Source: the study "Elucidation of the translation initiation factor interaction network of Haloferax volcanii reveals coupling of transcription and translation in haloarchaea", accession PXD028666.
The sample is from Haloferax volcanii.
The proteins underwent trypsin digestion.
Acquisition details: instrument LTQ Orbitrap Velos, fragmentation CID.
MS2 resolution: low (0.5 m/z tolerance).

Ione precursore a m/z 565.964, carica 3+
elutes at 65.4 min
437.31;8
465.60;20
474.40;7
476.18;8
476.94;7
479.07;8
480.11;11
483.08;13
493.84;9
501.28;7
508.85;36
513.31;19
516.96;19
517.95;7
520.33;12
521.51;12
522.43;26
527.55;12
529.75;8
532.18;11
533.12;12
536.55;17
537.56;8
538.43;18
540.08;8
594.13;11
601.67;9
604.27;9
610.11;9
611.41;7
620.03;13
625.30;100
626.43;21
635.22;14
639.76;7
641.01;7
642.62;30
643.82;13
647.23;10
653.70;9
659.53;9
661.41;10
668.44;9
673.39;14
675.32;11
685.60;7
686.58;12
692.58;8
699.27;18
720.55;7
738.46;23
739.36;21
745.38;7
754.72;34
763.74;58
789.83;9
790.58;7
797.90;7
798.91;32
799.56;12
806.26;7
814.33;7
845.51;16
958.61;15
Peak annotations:
y4: 538.43
y5: 625.30
y6: 738.46
y11++: 635.22
y13++: 763.74
y14++: 798.91
b8: 845.51
b9: 958.61
b9++: 480.11
b10++: 536.55
b12++: 661.41
y6-H2O: 720.55
y13-H2O++: 754.72
y9++ or b10-H2O++: 527.55
ID: VAEQKSSDLLSYDLK, 0.99
Modified residues: none | Intensity explained: 38% | Backbone bonds with an ion: 8 of 14 | Protein's organism: Haloferax volcanii | Order not shown by the fragments: E3-Q4, K5-D8, D13-K15